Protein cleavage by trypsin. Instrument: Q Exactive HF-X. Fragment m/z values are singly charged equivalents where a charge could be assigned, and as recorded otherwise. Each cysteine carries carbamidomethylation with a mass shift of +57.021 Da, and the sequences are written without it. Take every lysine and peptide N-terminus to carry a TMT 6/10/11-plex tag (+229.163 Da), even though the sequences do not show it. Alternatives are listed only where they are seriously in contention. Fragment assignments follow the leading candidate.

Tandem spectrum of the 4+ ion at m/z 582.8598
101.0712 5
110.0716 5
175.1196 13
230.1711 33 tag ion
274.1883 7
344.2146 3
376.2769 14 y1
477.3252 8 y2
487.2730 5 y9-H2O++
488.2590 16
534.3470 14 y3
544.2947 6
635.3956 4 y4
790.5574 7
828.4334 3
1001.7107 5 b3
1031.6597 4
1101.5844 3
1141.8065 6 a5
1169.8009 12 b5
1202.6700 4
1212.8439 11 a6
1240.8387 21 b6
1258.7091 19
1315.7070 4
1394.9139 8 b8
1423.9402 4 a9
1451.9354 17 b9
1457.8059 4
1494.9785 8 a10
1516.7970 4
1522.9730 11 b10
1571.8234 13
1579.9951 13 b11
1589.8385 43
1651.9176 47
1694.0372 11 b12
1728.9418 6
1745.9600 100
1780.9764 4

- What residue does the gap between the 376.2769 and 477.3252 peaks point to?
  gap=101.0483; residue=threonine (T); residue mass=101.0477

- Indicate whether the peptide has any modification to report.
  The answer is no.

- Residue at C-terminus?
  Lysine [K].

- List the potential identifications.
  KGKPAAPGGAGNTGTK, 0.99

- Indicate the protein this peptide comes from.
  Cytoskeleton-associated protein 5 (CKAP5, Q14008), residues 557 to 572.

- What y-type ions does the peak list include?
  y1, y2, y3 and y4.